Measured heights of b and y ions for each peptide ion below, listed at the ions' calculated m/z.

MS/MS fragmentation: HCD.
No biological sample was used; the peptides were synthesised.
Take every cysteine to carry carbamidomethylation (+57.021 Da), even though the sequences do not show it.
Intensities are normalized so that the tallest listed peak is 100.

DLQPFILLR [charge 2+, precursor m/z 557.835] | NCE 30
175.119,4 = y1
229.118,18 = b2
288.203,4 = y2
357.177,7 = b3
379.750,8 = y6^2
401.287,7 = y3
514.371,4 = y4
661.440,5 = y5
758.492,100 = y6
886.551,7 = y7

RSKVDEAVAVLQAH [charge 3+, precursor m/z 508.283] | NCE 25
156.077,25 = y1
227.114,17 = y2
293.669,17 = b5^2
355.172,17 = y3
393.709,50 = b7^2
443.243,83 = b8^2
468.257,50 = y4
469.259,8 = y9^2
478.762,50 = b9^2
528.296,25 = b10^2
567.325,50 = y5
586.331,8 = b5
638.362,100 = y6
737.430,25 = y7
786.410,17 = b7

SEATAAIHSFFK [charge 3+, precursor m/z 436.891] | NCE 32
147.113,33 = y1
217.082,100 = b2
288.119,6 = b3
294.181,28 = y2
333.174,27 = y5^2
389.716,16 = y6^2
425.235,28 = y7^2
441.250,18 = y3
460.753,35 = y8^2
511.277,22 = y9^2
528.282,53 = y4
546.795,8 = y10^2
665.341,67 = y5
778.425,30 = y6
781.384,4 = b8
849.462,37 = y7
920.499,32 = y8
1021.547,4 = y9

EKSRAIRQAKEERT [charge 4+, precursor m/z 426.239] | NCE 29
120.066,15 = y1
258.145,2 = b2
276.167,12 = y2
331.677,3 = y5^2
390.235,8 = b10^3
401.226,19 = y10^3
405.209,44 = y3
453.260,5 = y11^3
482.271,100 = y12^3
485.283,5 = b8^2
509.275,7 = y8^2
520.802,17 = b9^2
524.969,61 = y13^3
528.297,19 = b13^3
534.252,73 = y4
565.817,5 = y9^2
584.849,10 = b10^2
601.336,8 = y10^2
662.347,5 = y5
733.384,2 = y6

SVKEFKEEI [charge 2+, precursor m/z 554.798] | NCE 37
132.102,66 = y1
187.108,59 = b2
261.145,6 = y2
315.203,14 = b3
390.187,7 = y3
424.729,15 = b7^2
444.245,71 = b4
461.748,60 = y7^2
489.251,21 = b8^2
511.282,5 = y8^2
518.282,70 = y4
591.314,39 = b5
665.350,71 = y5
719.409,7 = b6
794.393,62 = y6
848.451,12 = b7
922.488,100 = y7
977.494,7 = b8

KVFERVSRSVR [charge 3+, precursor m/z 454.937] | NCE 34
175.119,55 = y1
228.171,7 = b2
259.164,2 = y4^2
274.187,4 = y2
302.680,4 = y5^2
352.214,13 = y6^2
361.219,15 = y3
430.265,56 = y7^2
494.786,9 = y8^2
501.796,11 = b8^2
504.282,7 = b4
545.312,9 = b9^2
568.320,100 = y9^2
594.846,13 = b10^2
604.353,16 = y5
617.854,73 = y10^2

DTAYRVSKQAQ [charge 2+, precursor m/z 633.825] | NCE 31
147.076,68 = y1
217.082,23 = b2
218.114,60 = y2
346.172,19 = y3
525.272,65 = b9^2
560.791,100 = b10^2
561.299,47 = y5
576.312,40 = y10^2
607.283,18 = b5
793.384,37 = b7
921.479,90 = b8
1049.537,50 = b9
1120.575,31 = b10

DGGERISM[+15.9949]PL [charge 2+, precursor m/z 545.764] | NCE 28
173.056,2 = b2
229.155,100 = y2
358.172,2 = b7^2
376.190,3 = y3
431.690,10 = b8^2
480.216,2 = b9^2
515.221,3 = b5
628.305,5 = b6
715.337,8 = b7
732.407,2 = y6
862.372,78 = b8

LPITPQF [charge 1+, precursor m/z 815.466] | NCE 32
211.144,22 = b2
294.145,11 = y2
324.228,9 = b3
391.198,100 = y3
425.276,31 = b4
492.245,26 = y4
650.387,3 = b6
702.382,9 = y6

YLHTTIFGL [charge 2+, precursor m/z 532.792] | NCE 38
132.102,100 = y1
189.123,95 = y2
336.192,10 = y3
414.214,60 = b3
515.261,16 = b4
616.309,24 = b5
729.393,9 = b6
933.483,3 = b8

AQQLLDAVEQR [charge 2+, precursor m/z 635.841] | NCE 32
175.119,15 = y1
200.103,67 = b2
303.178,21 = y2
328.162,61 = b3
432.220,31 = y3
441.246,22 = b4
531.289,25 = y4
536.293,2 = y9^2
554.330,4 = b5
602.326,65 = y5
717.353,100 = y6
740.394,2 = b7
830.437,98 = y7
943.521,61 = y8
1071.579,51 = y9

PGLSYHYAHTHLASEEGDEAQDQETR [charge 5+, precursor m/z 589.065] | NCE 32
155.081,18 = b2
175.119,18 = y1
268.166,6 = b3
276.167,39 = y2
324.651,5 = y5^2
328.164,8 = b6^2
355.198,3 = b4
388.680,4 = y6^2
405.209,28 = y3
409.695,6 = b7^2
422.200,3 = b11^3
424.199,3 = y7^2
445.214,4 = b8^2
459.895,7 = b12^3
483.574,10 = b13^3
512.585,7 = b14^3
513.743,4 = b9^2
518.261,5 = b5
533.268,49 = y4
555.599,15 = b15^3
598.613,16 = b16^3
617.620,19 = b17^3
632.797,20 = b11^2
648.295,100 = y5
655.320,9 = b6
655.962,57 = b18^3
689.339,17 = b12^2
698.977,6 = b19^3
724.857,28 = b13^2
768.373,12 = b14^2
776.353,52 = y6
818.383,5 = b7
832.894,20 = b15^2
839.364,3 = y15^2
847.390,16 = y7
889.420,6 = b8
897.416,17 = b16^2
925.926,16 = b17^2
976.433,2 = y8
983.440,50 = b18^2
1026.479,3 = b9
1047.961,14 = b19^2
1062.465,2 = y19^2
1127.527,4 = b10
1148.481,3 = y10

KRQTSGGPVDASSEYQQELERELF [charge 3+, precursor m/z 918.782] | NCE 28
166.086,32 = y1
279.170,11 = y2
406.722,21 = b8^2
456.257,32 = b9^2
513.770,100 = b10^2
549.289,37 = b11^2
564.314,42 = y4
592.805,37 = b12^2
601.342,5 = b5
636.321,21 = b13^2
658.363,11 = b6
677.836,5 = y10^2
693.357,37 = y5
700.842,79 = b14^2
715.385,26 = b7
782.374,47 = b15^2
806.441,42 = y6
846.403,47 = b16^2
910.432,26 = b17^2
911.506,21 = b9
935.483,47 = y7
974.953,16 = b18^2
1026.533,37 = b10
1031.495,11 = b19^2
1063.542,58 = y8
1096.017,11 = b20^2
1097.570,16 = b11
1174.067,5 = b21^2
1184.602,11 = b12
1191.600,32 = y9
1238.589,21 = b22^2
1295.131,11 = b23^2
1354.664,21 = y10
1400.676,5 = b14

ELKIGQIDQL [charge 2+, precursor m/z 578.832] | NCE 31
132.102,99 = y1
243.134,100 = b2
260.160,45 = y2
371.229,26 = b3
375.187,16 = y3
484.313,37 = b4
541.334,21 = b5
669.393,35 = b6
782.477,29 = b7
897.504,75 = b8
914.531,56 = y8